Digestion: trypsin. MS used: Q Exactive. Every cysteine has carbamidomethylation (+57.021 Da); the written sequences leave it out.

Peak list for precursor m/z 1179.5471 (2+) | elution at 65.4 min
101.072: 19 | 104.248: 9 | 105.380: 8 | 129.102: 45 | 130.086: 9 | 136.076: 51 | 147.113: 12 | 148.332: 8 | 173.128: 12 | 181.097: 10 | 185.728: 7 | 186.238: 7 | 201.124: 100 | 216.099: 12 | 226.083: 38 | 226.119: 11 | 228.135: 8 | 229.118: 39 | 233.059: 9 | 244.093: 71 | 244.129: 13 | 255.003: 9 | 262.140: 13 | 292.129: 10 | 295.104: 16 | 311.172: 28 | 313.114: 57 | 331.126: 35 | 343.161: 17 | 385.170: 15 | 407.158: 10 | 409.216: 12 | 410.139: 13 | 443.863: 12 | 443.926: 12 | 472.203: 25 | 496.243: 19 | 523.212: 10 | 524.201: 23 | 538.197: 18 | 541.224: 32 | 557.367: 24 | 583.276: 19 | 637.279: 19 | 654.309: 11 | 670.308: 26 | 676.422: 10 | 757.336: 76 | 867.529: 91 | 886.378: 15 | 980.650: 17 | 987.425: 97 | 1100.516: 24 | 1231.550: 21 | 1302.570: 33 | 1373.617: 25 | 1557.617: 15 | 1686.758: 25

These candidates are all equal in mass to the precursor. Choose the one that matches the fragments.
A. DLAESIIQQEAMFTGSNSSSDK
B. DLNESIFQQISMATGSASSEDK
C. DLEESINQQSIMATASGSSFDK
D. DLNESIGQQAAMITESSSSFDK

D
Matched ions (b and y): 5 for A, 6 for B, 6 for C and 16 for D.

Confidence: near certain
Fragment assignments: [(147.11, "y1"), (262.14, "y2"), (496.24, "y4"), (583.28, "y5"), (670.31, "y6"), (757.34, "y7"), (886.38, "y8"), (987.43, "y9"), (1100.52, "y10"), (1231.55, "y11"), (1302.57, "y12"), (1373.62, "y13"), (1686.76, "y16"), (229.12, "b2"), (343.16, "b3"), (472.20, "b4"), (129.10, "y1-H2O"), (130.09, "y1-NH3"), (244.13, "y2-H2O"), (541.22, "b5-H2O"), (654.31, "b6-H2O"), (201.12, "a2"), (216.10, "internal NE-CO"), (226.08, "internal NE-H2O"), (228.14, "internal LN"), (244.09, "internal NE"), (313.11, "internal NES-H2O"), (331.13, "internal NES"), (101.07, "imm Q")]